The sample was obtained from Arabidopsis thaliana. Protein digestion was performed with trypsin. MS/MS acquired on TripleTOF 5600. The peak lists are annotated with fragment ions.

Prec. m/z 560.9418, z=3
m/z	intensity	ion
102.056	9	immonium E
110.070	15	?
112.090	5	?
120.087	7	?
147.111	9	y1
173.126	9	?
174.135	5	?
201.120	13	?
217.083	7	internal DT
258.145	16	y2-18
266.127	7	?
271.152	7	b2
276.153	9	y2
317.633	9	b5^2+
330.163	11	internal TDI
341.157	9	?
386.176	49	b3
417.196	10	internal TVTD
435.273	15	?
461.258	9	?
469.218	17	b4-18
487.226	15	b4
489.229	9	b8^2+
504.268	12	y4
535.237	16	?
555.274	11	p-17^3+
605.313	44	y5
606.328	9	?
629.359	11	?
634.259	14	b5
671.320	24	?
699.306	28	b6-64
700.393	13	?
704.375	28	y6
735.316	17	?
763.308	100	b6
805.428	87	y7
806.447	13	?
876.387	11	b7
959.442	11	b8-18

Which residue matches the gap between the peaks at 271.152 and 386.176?
Taking the difference yields 115.024, in agreement with aspartate (D), residue mass 115.027.

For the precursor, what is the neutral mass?
Applying (m/z − 1.00728) × 3 yields 1679.804 Da.

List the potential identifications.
{"RNDTM[+15.9949]ELTVTDIEK": 0.99}

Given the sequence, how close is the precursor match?
The theoretical value, m/z 560.9418, yields a relative error of 0.0 ppm.

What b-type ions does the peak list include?
b2, b3, b4, b5, b6, b7 and b8.